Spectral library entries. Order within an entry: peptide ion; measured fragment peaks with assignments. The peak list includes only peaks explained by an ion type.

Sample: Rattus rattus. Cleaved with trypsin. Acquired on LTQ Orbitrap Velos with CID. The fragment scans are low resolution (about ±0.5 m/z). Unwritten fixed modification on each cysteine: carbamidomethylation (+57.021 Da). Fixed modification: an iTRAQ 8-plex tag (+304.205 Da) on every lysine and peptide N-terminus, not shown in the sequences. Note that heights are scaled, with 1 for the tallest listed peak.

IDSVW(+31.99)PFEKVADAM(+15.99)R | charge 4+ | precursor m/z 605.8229
<pre>
322.35:0.38 y2
490.39:0.09 y4-H2O
495.40:0.17 y10+++
515.43:0.12 b2-H2O
533.33:0.29 b2
562.28:0.19 y5-NH3 or y11-H2O+++
678.41:0.09 y6
742.65:1.00 y10++
851.63:0.14 y11++
937.59:0.21 b5
</pre>
P(correct): 90%